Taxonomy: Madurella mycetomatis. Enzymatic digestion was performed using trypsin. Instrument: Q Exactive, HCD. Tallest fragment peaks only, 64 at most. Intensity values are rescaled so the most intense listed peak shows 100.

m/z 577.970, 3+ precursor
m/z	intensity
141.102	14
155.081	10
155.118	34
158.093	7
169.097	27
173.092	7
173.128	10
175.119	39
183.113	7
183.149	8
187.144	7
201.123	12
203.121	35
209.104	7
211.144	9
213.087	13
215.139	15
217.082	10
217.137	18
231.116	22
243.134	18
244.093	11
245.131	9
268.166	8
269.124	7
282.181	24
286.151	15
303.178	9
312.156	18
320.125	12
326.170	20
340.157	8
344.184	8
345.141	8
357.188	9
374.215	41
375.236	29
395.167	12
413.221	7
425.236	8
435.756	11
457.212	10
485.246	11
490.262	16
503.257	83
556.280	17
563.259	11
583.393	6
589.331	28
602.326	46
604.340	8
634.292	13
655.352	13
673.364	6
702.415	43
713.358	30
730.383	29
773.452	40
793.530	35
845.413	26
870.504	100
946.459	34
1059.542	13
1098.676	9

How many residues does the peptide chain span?
Its length is 15 residues.

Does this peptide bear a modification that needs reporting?
None.

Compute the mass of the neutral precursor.
Applying (m/z − 1.00728) × 3 yields 1730.888 Da.

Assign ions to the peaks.
y(1) +R: 175.12
y(2) +Q: 303.18
y(3) +A: 374.22
y(4) +E: 503.26
y(5) +V: 602.33
y(6) +Q: 730.38
y(7) +D: 845.41
y(8) +T: 946.46
y(9) +I: 1059.54
b(2) +VM: 231.12
b(6): 673.36
y(1)-NH3: 158.09
y(2)-NH3: 286.15
y(3)-NH3: 357.19
y(4)-H2O: 485.25
y(6)-NH3: 713.36
b(5)-H2O: 556.28
b(6)-H2O: 655.35
a(2): 203.12
int. IET-H2O: 326.17
int. IET: 344.18
int. TDQ: 345.14

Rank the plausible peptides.
VMIETVITDQVEAQR [almost certain]
Likely interfering peptide: ATLPALVDSLR (2+, m/z 578.34): b(2) 173.09, y(3) 375.24, y(4) 490.26, y(5) 589.33, y(6) 702.42, y(7) 773.45, y(8) 870.50